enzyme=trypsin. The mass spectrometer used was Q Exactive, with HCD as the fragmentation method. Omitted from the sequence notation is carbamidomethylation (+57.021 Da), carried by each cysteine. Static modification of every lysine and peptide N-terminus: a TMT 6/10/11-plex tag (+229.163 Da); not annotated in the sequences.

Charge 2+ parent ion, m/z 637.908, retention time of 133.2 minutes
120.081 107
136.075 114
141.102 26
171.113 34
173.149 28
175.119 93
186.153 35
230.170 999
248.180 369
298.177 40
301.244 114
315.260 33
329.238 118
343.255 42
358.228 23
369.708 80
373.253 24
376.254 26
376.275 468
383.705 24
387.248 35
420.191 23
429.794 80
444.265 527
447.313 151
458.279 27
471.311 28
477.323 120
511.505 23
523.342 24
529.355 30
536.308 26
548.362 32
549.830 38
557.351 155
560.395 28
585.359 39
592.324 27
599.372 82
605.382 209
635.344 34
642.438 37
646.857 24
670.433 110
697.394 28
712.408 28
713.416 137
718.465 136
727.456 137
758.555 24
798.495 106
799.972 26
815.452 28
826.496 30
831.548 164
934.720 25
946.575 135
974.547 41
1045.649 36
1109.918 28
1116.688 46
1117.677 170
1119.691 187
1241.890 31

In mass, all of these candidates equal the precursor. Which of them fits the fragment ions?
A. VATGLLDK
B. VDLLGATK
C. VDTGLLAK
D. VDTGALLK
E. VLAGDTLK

Answer: B

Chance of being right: 99%
Matched peaks: 171.113 -> internal LG, 230.170 -> tag ion, 301.244 -> a1, 329.238 -> b1, 376.275 -> y1, 444.265 -> b2, 477.323 -> y2, 529.355 -> a3, 548.362 -> y3, 557.351 -> b3, 605.382 -> y4, 642.438 -> a4, 670.433 -> b4, 718.465 -> y5, 727.456 -> b5, 798.495 -> b6, 831.548 -> y6, 946.575 -> y7